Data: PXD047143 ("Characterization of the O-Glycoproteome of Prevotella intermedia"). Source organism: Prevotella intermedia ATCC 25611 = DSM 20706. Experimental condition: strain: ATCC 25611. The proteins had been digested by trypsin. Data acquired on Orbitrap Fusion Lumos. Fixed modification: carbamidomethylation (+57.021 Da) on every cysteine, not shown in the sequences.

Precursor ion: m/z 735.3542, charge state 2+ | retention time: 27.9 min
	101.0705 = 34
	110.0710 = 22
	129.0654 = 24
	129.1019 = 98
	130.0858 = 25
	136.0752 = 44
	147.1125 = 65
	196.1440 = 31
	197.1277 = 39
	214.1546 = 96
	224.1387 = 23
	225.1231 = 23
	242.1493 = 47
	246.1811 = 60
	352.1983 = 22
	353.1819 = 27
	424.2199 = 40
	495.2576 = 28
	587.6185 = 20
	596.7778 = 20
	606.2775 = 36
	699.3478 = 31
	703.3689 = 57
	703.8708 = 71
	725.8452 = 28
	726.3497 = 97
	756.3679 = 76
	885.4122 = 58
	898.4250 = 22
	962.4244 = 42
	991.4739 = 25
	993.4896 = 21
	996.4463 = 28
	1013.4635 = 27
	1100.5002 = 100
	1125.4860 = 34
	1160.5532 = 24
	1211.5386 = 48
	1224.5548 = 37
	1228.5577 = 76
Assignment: QIQSQEGGFAGGYK [0.99]
Mods: none
Molecular formula: C64H96N18O22
Monoisotopic mass: 1468.6947 Da
Bonds covered: 9 of 13
Species: Prevotella intermedia
Observed mass: 1468.694 Da
Order taken from the database: Q1-I2, G8-F9, G11-Y13
Labelled peaks:
	101.0705 = 34 a1+
	110.0710 = 22 ?
	129.0654 = 24 internal-AG
	129.1019 = 98 y1-H2O+
	130.0858 = 25 y1-NH3+
	136.0752 = 44 imm(Y)
	147.1125 = 65 y1+
	196.1440 = 31 ?
	197.1277 = 39 ?
	214.1546 = 96 a2+
	224.1387 = 23 b2-H2O+
	225.1231 = 23 b2-NH3+
	242.1493 = 47 b2+
	246.1811 = 60 ?
	352.1983 = 22 b3-H2O+
	353.1819 = 27 b3-NH3+
	424.2199 = 40 y4+
	495.2576 = 28 y5+
	587.6185 = 20 ?
	596.7778 = 20 ?
	606.2775 = 36 y12-NH3++
	699.3478 = 31 y7+
	703.3689 = 57 ?
	703.8708 = 71 ?
	725.8452 = 28 ?
	726.3497 = 97 parent-H2O++
	756.3679 = 76 y8+
	885.4122 = 58 y9+
	898.4250 = 22 ?
	962.4244 = 42 ?
	991.4739 = 25 ?
	993.4896 = 21 ?
	996.4463 = 28 y10-NH3+
	1013.4635 = 27 y10+
	1100.5002 = 100 y11+
	1125.4860 = 34 ?
	1160.5532 = 24 ?
	1211.5386 = 48 y12-NH3+
	1224.5548 = 37 ?
	1228.5577 = 76 y12+